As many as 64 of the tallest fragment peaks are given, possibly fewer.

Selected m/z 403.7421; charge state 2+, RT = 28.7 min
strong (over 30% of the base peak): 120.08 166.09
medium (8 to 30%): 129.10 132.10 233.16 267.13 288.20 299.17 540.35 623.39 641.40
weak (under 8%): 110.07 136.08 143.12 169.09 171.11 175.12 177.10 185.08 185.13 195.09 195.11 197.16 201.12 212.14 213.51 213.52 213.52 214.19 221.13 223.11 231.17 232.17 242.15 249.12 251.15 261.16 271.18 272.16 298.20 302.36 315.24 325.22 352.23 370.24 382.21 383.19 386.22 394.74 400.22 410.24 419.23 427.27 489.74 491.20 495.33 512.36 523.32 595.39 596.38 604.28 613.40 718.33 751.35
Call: KIQGLTF, high, 90%
Modified residues: none; Molecular formula: C38H63N9O10; Monoisotopic mass: 805.4698 Da; Error: -0.2 ppm; Explained intensity: 63%; Cleavages seen: 4 of 6; Stretches of unproven order: K1-Q3
Assignments:
120.08 → F immonium
166.09 → y1
267.13 → y2
540.35 → b5
299.17 → internal-IQG
623.39 → b6-H2O
641.40 → b6
400.22 → internal-QGLT
249.12 → y2-H2O
512.36 → a5
427.27 → b4
370.24 → b3
613.40 → a6
352.23 → b3-H2O
419.23 → y4-H2O
272.16 → internal-GLT
171.11 → internal-GL
143.12 → internal-GL-CO
242.15 → internal-IQ
523.32 → b5-NH3
410.24 → b4-NH3
394.74 → p-H2O^2
214.19 → a2

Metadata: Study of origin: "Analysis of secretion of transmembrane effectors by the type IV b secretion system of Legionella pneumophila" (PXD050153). The specimen is from Legionella pneumophila. The protein sample was treated with trypsin for digestion. Data were collected with HCD fragmentation on Q Exactive.